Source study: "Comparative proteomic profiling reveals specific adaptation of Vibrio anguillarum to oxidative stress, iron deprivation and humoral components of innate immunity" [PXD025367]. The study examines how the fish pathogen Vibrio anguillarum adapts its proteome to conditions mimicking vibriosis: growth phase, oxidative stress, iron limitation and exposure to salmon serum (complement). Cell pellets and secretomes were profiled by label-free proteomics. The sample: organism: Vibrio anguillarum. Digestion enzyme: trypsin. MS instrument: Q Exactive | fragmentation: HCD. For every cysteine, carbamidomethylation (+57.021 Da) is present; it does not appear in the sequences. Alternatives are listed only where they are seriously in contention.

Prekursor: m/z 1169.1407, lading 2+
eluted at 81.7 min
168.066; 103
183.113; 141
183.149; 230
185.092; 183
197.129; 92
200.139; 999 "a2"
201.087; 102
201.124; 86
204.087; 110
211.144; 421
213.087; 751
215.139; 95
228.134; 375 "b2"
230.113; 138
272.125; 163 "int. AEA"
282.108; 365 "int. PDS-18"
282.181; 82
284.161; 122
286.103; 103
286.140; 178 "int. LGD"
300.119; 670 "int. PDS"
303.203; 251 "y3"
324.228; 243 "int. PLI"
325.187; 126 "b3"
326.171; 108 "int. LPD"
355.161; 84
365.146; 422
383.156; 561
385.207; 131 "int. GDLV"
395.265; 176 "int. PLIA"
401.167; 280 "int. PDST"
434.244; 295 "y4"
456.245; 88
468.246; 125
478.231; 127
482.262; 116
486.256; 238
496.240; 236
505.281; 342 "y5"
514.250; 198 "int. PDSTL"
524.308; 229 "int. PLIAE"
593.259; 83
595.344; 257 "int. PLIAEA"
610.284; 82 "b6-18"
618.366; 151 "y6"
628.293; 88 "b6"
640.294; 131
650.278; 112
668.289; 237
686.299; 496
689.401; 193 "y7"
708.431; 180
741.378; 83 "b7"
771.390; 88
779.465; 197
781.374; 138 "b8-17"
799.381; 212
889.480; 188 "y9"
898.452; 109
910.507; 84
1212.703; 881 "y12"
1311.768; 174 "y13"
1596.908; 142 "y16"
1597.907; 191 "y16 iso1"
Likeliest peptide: NLPDSTLGDLVPLIAEALAMGVK [99%]
Modified residues: none; Molecular formula: C104H177N25O33S; Precursor mass error: +0.3 ppm; Intensity explained: 54%; Bond coverage: 12 of 22; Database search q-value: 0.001; Neutral mass: 2336.267 Da